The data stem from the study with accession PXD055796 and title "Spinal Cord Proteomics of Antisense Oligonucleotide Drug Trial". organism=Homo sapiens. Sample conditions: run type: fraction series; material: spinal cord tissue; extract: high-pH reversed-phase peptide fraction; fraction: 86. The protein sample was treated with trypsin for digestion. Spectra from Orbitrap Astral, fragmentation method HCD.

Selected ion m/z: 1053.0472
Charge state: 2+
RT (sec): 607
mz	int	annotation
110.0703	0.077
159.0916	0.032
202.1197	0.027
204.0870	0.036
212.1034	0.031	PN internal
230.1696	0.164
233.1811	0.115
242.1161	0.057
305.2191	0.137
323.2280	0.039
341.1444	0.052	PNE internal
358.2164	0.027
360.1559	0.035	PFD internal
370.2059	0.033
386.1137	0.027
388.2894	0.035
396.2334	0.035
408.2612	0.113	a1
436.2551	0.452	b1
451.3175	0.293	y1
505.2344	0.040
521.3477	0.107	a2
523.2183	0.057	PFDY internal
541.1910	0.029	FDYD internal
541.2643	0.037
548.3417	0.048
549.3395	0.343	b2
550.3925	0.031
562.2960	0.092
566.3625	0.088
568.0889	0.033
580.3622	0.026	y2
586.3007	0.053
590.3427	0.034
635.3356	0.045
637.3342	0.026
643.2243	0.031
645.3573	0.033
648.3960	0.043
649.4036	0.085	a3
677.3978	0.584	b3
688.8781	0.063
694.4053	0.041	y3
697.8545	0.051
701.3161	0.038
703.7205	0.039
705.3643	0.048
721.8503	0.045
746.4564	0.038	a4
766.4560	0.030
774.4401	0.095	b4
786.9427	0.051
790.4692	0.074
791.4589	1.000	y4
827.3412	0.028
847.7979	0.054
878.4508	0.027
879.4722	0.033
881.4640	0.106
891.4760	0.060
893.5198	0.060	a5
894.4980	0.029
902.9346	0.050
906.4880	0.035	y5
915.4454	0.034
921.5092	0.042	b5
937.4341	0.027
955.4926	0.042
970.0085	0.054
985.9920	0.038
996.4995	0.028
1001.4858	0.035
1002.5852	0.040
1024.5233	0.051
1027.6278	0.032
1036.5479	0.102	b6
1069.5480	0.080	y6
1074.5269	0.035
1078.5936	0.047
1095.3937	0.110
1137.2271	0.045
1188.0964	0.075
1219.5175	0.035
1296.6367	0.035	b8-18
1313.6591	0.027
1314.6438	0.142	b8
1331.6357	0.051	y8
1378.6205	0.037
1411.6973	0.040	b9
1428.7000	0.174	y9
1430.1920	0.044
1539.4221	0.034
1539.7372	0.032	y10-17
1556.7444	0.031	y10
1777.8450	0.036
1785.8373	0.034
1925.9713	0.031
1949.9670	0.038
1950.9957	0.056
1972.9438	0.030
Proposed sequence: (tmtpro)-MLQPFDYDPNEK(tmtpro)
Probability: 99%
Calculated monoisotopic mass: 2104.0796 Da | Error: +0.1 ppm | Share of listed intensity explained: 55% | Backbone bonds with an ion: 11 of 11 | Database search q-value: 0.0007 | Observed mass: 2104.080 Da | Termini: one end was not made by the enzyme | Order taken from the database: none